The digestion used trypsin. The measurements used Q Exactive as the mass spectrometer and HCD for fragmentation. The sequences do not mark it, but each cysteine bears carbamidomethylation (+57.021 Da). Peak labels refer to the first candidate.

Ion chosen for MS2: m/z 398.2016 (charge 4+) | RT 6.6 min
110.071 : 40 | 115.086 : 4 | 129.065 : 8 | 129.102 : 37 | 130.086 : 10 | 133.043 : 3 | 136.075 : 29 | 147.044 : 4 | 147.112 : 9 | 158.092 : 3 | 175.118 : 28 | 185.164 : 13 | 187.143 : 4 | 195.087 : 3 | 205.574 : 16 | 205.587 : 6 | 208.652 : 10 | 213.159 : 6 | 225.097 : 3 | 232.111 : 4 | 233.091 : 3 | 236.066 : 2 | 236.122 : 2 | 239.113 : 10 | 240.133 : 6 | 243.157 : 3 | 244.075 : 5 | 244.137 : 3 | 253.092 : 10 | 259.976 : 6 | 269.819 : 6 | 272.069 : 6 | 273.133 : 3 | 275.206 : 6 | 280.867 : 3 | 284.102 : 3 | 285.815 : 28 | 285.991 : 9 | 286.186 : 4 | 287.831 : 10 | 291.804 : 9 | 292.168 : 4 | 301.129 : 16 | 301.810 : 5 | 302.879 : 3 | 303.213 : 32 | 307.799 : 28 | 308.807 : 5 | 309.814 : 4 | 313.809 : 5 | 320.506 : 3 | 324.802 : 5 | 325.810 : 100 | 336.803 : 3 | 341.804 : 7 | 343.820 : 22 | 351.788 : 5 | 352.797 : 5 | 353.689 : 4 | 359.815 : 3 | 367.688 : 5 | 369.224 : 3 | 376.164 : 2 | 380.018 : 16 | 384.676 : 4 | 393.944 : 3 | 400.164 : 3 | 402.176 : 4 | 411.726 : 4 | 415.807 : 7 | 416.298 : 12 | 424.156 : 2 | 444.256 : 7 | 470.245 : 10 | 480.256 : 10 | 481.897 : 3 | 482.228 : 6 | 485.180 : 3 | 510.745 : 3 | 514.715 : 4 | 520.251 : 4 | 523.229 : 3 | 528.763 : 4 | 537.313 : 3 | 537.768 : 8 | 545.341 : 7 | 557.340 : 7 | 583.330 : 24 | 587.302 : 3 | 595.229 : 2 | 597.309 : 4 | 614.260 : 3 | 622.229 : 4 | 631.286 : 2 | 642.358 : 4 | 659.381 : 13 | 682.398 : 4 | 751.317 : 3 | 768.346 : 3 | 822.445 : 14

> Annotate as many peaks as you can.
175.118 = y1 +R, 303.213 = y2 +K, 416.298 = y3 +I, 208.652 = y3^2, 545.341 = y4 +E, 659.381 = y5 +N, 822.445 = y6 +Y, 411.726 = y6^2, 480.256 = y7^2 +H, 320.506 = y7^3, 537.768 = y8^2 +D, 587.302 = y9^2 +V, 631.286 = b5, 768.346 = b6 +H, 384.676 = b6^2, 523.229 = b8^2 +YN, 158.092 = y1-NH3, 286.186 = y2-NH3, 642.358 = y5-NH3, 528.763 = y8-H2O^2, 240.133 = b2-NH3, 400.164 = b3-NH3, 614.260 = b5-NH3, 751.317 = b6-NH3, 376.164 = b6-NH3^2, 514.715 = b8-NH3^2, 393.944 = precursor-NH3^4, 110.071 = imm(H), 133.043 = imm(C(cam)), 136.075 = imm(Y)

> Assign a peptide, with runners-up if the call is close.
KQCVDHYNEIKR (confidence 0.99)

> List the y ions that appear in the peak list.
y1, y2, y3, y4, y5, y6, y7, y8 and y9.

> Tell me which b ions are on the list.
b5, b6 and b8.

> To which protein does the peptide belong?
NADH dehydrogenase [ubiquinone] 1 alpha subcomplex subunit 10, mitochondrial (Ndufa10, Q99LC3), residues 181 to 192.